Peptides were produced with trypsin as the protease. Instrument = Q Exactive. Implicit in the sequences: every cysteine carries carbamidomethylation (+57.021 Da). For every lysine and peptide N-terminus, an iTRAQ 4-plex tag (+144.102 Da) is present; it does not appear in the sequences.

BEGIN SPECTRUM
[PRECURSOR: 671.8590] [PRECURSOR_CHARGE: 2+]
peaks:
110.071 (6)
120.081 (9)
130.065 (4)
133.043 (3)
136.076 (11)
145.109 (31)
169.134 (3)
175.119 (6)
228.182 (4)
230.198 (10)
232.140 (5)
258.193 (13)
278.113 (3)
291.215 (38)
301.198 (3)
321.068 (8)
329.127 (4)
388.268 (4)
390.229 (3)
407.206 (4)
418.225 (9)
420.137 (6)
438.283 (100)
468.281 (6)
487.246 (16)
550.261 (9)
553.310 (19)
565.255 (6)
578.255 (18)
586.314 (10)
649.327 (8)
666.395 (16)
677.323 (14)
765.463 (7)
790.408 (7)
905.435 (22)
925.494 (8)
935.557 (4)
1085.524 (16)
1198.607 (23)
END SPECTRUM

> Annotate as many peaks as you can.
{"y1": 291.215, "y2": 438.283, "y3": 553.310, "y4": 666.395, "y5": 765.463, "y6": 925.494, "y7": 1085.524, "b1": 258.193, "b2": 418.225, "b3": 578.255, "b4": 677.323, "b5": 790.408, "b6": 905.435, "a1": 230.198, "a2": 390.229, "a3": 550.261, "a4": 649.327, "int. CC": 321.068, "int. CCV": 420.137, "imm. F": 120.081, "imm. C(cam)": 133.043, "intact tag": 145.109}

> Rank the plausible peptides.
LCCVLDFK - 99%

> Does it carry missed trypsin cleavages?
The peptide contains none.

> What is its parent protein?
Beta-defensin 22 (Defb22, Q8BVC1), residues 57 to 64.

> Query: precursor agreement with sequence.
We calculate m/z 671.8587, so the error is +0.4 ppm.